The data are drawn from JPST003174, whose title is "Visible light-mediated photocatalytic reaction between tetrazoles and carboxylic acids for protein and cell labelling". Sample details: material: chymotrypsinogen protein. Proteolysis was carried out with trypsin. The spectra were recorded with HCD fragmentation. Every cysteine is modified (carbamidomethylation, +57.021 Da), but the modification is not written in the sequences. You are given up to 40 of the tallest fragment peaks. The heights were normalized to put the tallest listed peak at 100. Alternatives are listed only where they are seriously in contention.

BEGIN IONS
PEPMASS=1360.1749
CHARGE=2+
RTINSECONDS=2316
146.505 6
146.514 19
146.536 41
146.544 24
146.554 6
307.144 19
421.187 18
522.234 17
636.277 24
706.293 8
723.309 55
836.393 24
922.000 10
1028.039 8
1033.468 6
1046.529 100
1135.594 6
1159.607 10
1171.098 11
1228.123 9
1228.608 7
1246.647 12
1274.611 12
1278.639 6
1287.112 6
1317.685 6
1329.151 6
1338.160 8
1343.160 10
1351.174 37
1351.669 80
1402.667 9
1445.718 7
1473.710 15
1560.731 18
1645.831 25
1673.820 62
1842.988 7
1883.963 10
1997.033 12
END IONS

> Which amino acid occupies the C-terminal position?
Lysine (K)

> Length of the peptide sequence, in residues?
It contains 24 residues.

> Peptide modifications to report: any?
Negative.

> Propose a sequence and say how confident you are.
1) YTNANTPDRLQQASLPLLSNTNCK: 99%

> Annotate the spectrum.
y2 (307.14), y3 (421.19), y4 (522.23), y5 (636.28), y6 (723.31), y7 (836.39), y9 (1046.53), y10 (1159.61), y11 (1246.65), y12 (1317.69), y16 (1842.99), y16++ (922.00), y18++ (1028.04), y20++ (1135.59), y21++ (1171.10), y22++ (1228.12), y23++ (1278.64), b9 (1033.47), b11 (1274.61), b12 (1402.67), b13 (1473.71), b14 (1560.73), b15 (1673.82), b17 (1883.96), b18 (1997.03), b23++ (1287.11), a13 (1445.72), a15 (1645.83), precursor-H2O++ (1351.17), precursor-NH3++ (1351.67)

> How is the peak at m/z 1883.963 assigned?
Ion b17 is the peak at m/z 1883.963: the first 17 residues (YTNANTPDRLQQASLPL), charge 1+.

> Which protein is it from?
Chymotrypsinogen A (P00766, Bos taurus), residues 146 to 169; it is shared, with other genes numbering 1.

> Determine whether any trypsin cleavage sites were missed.
The chain stayed uncut after R9, which makes 1.